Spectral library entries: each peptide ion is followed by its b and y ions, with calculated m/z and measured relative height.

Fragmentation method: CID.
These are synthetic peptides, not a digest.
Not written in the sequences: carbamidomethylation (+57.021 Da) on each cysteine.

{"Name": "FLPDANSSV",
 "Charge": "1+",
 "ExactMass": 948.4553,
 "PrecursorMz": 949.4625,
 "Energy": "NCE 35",
 "mz_values": [292.150, 358.213, 406.193, 473.239, 477.230, 544.277, 592.257, 658.320, 689.310, 745.352, 802.394, 832.384],
 "intensity_values": [1, 1, 1, 1, 1, 4, 1, 5, 100, 6, 1, 6],
 "ion": ["y3", "b3", "y4", "b4", "y5", "b5", "y6", "b6", "y7", "b7", "y8", "b8"]}

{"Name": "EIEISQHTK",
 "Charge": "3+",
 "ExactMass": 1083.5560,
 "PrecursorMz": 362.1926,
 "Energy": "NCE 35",
 "mz_values": [124.584, 147.113, 193.113, 243.134, 248.160, 300.659, 357.201, 372.177, 385.219, 419.209, 421.722, 478.264, 485.261, 513.278, 572.293, 600.310, 713.394, 837.410],
 "intensity_values": [1, 1, 1, 1, 2, 100, 1, 1, 1, 1, 53, 1, 1, 3, 1, 6, 1, 1],
 "ion": ["y2(2+)", "y1", "y3(2+)", "b2", "y2", "y5(2+)", "y6(2+)", "b3", "y3", "b7(2+)", "y7(2+)", "y8(2+)", "b4", "y4", "b5", "y5", "y6", "b7"]}

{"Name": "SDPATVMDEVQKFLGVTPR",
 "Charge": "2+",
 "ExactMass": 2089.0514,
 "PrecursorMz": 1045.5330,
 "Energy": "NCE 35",
 "mz_values": [371.156, 373.219, 472.204, 472.288, 523.311, 529.309, 571.272, 637.367, 642.393, 651.306, 694.880, 702.313, 760.401, 781.382, 789.462, 809.893, 809.935, 817.340, 859.427, 860.459, 895.977, 909.951, 917.557, 946.382, 958.477, 1144.684, 1173.509, 1273.726, 1301.604, 1388.753, 1448.673, 1519.794, 1561.757, 1618.778, 1618.862, 1717.847, 1719.910, 1790.947, 1818.894],
 "intensity_values": [1, 32, 11, 11, 3, 62, 17, 3, 43, 4, 4, 12, 24, 4, 85, 22, 22, 16, 9, 55, 7, 15, 66, 67, 8, 43, 16, 100, 20, 72, 21, 99, 31, 28, 28, 54, 9, 1, 8],
 "ion": ["b4", "y3", "b5", "y4", "y9(2+)", "y5", "b6", "y11(2+)", "y6", "b12(2+)", "y12(2+)", "b7", "y13(2+)", "b14(2+)", "y7", "b15(2+)", "y14(2+)", "b8", "b16(2+)", "y15(2+)", "y16(2+)", "b17(2+)", "y8", "b9", "b18(2+)", "y10", "b11", "y11", "b12", "y12", "b13", "y13", "b14", "b15", "y14", "b16", "y15", "y16", "b17"]}

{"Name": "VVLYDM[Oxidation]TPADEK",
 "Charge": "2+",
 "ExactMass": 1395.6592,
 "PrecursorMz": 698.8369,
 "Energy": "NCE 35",
 "mz_values": [199.144, 276.155, 312.228, 391.182, 404.181, 462.219, 475.292, 543.226, 559.272, 590.318, 599.768, 649.303, 660.320, 737.354, 807.355, 838.401, 922.382, 935.454, 1006.491, 1085.446, 1121.518, 1198.530, 1250.561, 1297.598],
 "intensity_values": [1, 4, 7, 3, 1, 1, 3, 5, 19, 11, 100, 3, 9, 4, 10, 9, 31, 1, 2, 33, 7, 23, 3, 1],
 "ion": ["b2", "y2", "b3", "y3", "y7(2+)", "y4", "b4", "y9(2+)", "y5", "b5", "y10(2+)", "y11(2+)", "y6", "b6", "y7", "b7", "y8", "b8", "b9", "y9", "b10", "y10", "b11", "y11"]}

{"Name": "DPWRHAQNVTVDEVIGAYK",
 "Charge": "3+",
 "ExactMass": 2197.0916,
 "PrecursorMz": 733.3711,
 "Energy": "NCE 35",
 "mz_values": [213.087, 276.163, 278.137, 310.176, 346.667, 381.213, 382.185, 390.219, 399.166, 438.235, 446.215, 497.266, 503.236, 551.319, 552.770, 555.267, 603.294, 650.387, 652.828, 654.346, 692.326, 710.342, 718.375, 763.363, 774.863, 779.430, 822.423, 824.397, 880.939, 891.422, 894.457, 900.474, 909.450, 944.969, 993.513, 993.525, 1005.465, 1026.500, 1042.040, 1094.573, 1104.533, 1193.641, 1205.581, 1304.649, 1307.684, 1419.676, 1435.743],
 "intensity_values": [1, 1, 1, 6, 2, 3, 3, 1, 1, 17, 36, 1, 57, 14, 100, 5, 27, 12, 22, 3, 10, 31, 9, 10, 20, 18, 7, 22, 14, 47, 65, 9, 10, 20, 48, 48, 2, 12, 1, 90, 4, 6, 2, 1, 10, 1, 1],
 "ion": ["b2", "y5(2+)", "b4(2+)", "y2", "b5(2+)", "y3", "b6(2+)", "y7(2+)", "b3", "y4", "b7(2+)", "y9(2+)", "b8(2+)", "y5", "b9(2+)", "b4", "b10(2+)", "y6", "b11(2+)", "y12(2+)", "b5", "b12(2+)", "y13(2+)", "b6", "b13(2+)", "y7", "y15(2+)", "b14(2+)", "b15(2+)", "b7", "y8", "y16(2+)", "b16(2+)", "b17(2+)", "y17(2+)", "y9", "b8", "b18(2+)", "y18(2+)", "y10", "b9", "y11", "b10", "b11", "y12", "b12", "y13"]}

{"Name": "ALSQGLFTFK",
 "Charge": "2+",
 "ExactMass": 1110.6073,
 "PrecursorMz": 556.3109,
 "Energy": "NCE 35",
 "mz_values": [185.128, 272.160, 294.181, 395.229, 400.219, 420.734, 457.241, 464.250, 520.792, 542.297, 570.325, 655.381, 712.403, 717.393, 818.441, 840.461, 927.493, 965.509, 1040.578],
 "intensity_values": [15, 7, 7, 22, 6, 3, 3, 85, 5, 28, 7, 9, 50, 9, 7, 18, 100, 5, 1],
 "ion": ["b2", "b3", "y2", "y3", "b4", "y7(2+)", "b5", "y8(2+)", "y9(2+)", "y4", "b6", "y5", "y6", "b7", "b8", "y7", "y8", "b9", "y9"]}

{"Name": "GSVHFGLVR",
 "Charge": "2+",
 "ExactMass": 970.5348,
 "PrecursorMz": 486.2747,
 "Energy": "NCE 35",
 "mz_values": [145.061, 175.119, 191.098, 244.129, 274.187, 293.143, 296.184, 349.685, 364.714, 381.188, 387.271, 399.219, 414.248, 444.293, 457.764, 528.257, 585.278, 591.361, 698.362, 728.420, 797.430, 827.489],
 "intensity_values": [1, 5, 1, 1, 3, 1, 1, 1, 100, 25, 3, 1, 21, 57, 6, 23, 2, 82, 4, 29, 7, 2],
 "ion": ["b2", "y1", "b4(2+)", "b3", "y2", "b6(2+)", "y5(2+)", "b7(2+)", "y6(2+)", "b4", "y3", "b8(2+)", "y7(2+)", "y4", "y8(2+)", "b5", "b6", "y5", "b7", "y6", "b8", "y7"]}

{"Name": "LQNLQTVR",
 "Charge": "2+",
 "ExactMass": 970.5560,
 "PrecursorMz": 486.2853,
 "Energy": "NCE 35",
 "mz_values": [175.119, 242.150, 274.187, 308.692, 356.193, 375.235, 429.743, 469.277, 503.294, 597.336, 616.378, 698.383, 730.421, 797.452, 858.479],
 "intensity_values": [7, 44, 6, 1, 12, 20, 13, 51, 29, 6, 18, 2, 100, 3, 2],
 "ion": ["y1", "b2", "y2", "y5(2+)", "b3", "y3", "y7(2+)", "b4", "y4", "b5", "y5", "b6", "y6", "b7", "y7"]}